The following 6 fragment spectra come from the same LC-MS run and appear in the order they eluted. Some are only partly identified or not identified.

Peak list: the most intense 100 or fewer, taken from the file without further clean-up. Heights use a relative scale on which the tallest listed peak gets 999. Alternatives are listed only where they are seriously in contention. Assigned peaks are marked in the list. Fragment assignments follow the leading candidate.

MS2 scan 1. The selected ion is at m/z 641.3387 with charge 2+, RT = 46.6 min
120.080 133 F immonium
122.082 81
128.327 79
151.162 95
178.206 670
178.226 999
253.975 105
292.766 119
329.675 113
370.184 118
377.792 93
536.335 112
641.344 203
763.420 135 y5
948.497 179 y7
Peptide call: VSFANQK[GG]AFR (low, 60%); or another sequence or form (low, 40%)
Observed mass: 1280.663 Da

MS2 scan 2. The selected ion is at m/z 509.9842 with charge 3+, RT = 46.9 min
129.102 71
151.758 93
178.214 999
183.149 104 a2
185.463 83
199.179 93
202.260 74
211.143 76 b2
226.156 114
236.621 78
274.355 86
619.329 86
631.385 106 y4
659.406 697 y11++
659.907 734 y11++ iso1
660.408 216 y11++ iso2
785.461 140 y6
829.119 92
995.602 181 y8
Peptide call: LPPPKPLPGTLK[GG]R (high, 90%)
Backbone bonds with an ion: 4 of 12 | Observed mass: 1526.931 Da | Stretches of unproven order: L1-P2, P3-K5, P6-L7, P8-G9, T10-R13

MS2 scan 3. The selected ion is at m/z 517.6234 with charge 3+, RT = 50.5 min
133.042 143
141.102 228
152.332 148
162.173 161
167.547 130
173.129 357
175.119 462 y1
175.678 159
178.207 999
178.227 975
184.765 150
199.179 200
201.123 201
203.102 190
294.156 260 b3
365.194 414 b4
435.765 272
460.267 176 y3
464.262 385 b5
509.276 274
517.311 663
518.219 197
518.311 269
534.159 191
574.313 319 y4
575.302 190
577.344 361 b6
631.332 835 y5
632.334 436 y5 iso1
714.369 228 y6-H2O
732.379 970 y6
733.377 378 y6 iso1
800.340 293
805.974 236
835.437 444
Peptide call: GVHAVLK[GG]TGNWVR (very high, 99%)
Backbone bonds with an ion: 9 of 12 | Observed mass: 1549.848 Da | Stretches of unproven order: G1-H3, W11-V12

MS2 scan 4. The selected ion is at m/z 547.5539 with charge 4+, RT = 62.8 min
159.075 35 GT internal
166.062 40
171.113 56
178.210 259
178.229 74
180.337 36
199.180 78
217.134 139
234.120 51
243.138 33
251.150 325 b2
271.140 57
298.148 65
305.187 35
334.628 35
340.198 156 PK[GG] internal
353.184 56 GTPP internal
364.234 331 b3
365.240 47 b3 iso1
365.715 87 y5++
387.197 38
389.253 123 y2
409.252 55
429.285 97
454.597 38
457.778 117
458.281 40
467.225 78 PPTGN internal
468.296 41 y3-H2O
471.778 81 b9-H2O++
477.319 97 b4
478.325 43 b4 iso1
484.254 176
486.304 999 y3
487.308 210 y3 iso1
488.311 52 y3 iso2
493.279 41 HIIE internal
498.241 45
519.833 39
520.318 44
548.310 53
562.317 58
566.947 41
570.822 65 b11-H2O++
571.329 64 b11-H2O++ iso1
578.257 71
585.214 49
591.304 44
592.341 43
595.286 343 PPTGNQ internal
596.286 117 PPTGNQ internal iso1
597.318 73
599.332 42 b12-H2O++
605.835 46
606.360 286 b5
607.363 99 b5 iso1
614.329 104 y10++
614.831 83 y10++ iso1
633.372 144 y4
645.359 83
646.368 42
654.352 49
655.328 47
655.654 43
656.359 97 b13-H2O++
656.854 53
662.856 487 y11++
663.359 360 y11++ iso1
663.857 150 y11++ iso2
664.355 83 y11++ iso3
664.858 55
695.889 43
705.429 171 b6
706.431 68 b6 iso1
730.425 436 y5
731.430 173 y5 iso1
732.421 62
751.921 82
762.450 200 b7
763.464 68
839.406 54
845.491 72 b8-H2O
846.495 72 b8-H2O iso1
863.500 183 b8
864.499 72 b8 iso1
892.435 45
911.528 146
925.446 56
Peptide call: LHIIEVGTPPTGNQPFPK[GG]K (high, 95%)
Backbone bonds with an ion: 12 of 18 | Observed mass: 2186.186 Da | Stretches of unproven order: L1-H2, P10-Q14, K18-K19

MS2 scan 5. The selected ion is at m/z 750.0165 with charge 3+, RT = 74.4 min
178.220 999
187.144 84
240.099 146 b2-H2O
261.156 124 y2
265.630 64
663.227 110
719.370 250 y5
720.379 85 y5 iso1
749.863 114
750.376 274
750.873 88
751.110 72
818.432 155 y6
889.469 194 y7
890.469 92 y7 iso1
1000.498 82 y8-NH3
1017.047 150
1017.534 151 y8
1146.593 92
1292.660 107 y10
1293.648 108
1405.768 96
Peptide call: EQFC[Carbamidomethyl]DYLFQQAVK[GG]TDNK (high, 90%)
Backbone bonds with an ion: 6 of 16 | Observed mass: 2247.028 Da | Stretches of unproven order: E1-L7, F8-Q9, K13-D15, N16-K17

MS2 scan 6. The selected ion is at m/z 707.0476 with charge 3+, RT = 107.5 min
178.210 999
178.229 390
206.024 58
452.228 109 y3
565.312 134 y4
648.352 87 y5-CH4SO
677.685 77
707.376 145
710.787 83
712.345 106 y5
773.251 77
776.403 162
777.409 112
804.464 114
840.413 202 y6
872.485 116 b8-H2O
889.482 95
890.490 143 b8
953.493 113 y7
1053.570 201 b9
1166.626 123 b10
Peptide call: KYLLDGISYLLQM[Oxidation]LNYR (high, 90%)
Backbone bonds with an ion: 7 of 16 | Observed mass: 2118.121 Da | Stretches of unproven order: K1-S8, N15-R17

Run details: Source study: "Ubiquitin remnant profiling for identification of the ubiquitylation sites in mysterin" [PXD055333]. The analysed material came from Homo sapiens. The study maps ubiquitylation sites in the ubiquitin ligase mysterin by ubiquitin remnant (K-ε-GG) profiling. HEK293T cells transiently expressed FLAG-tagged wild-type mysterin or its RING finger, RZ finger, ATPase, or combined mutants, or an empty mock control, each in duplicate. HEK293T lysates trypsin-digested; K-ε-GG ubiquitin remnant peptides enriched (PTMScan kit); EASY-nLC 1200 C18 120-min gradient; Orbitrap Fusion Lumos DDA, HCD 30%. Sample details: strain: HEK293T; material: cells; genotype: mysterin RING finger and RZ finger mutant (H4014N/H4509A) overexpression; extract: K-ε-GG ubiquitin remnant peptide enrichment. Digestion enzyme: trypsin. The measurements used Orbitrap Fusion Lumos as the mass spectrometer and HCD for fragmentation.